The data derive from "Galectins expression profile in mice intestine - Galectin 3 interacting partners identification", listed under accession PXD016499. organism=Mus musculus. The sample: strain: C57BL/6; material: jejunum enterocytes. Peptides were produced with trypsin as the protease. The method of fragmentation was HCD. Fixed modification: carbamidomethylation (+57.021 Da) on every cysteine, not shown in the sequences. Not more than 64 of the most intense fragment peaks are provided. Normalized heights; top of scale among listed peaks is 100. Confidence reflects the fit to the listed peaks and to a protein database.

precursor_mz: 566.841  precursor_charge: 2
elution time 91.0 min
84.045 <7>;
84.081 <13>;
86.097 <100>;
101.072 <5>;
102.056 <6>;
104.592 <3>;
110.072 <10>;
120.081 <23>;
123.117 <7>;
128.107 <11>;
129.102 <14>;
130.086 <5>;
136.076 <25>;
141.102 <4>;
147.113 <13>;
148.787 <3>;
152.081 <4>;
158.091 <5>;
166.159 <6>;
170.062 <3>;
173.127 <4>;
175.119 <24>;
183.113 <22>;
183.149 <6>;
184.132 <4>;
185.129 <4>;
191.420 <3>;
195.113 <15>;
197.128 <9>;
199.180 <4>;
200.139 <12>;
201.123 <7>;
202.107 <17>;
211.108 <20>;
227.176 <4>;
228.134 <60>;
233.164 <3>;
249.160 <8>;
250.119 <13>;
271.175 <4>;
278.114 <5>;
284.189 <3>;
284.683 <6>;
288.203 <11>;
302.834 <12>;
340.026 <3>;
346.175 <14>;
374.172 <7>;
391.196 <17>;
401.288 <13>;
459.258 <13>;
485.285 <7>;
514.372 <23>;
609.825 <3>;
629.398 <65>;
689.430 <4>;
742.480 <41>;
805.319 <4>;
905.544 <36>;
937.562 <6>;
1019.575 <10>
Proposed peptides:
* LNYLDILLR - 0.99
Modified residues: none
Formula: C53H89N13O14
Calculated monoisotopic mass: 1131.6652 Da
Matched intensity: 60%
Precursor neutral mass: 1131.667 Da
Order taken from the database: L1-N2
Interpreted peaks: L/I immonium = 86.10, Y immonium = 136.08, y1-NH3 = 158.09, y1 = 175.12, internal IL-CO = 199.18, a2 = 200.14, b2-NH3 = 211.11, internal IL = 227.18, b2 = 228.13, internal NY-CO = 250.12, y2-NH3 = 271.18, internal NY = 278.11, y2 = 288.20, b3-NH3 = 374.17, b3 = 391.20, y3 = 401.29, y4 = 514.37, y5 = 629.40, y6 = 742.48, y7 = 905.54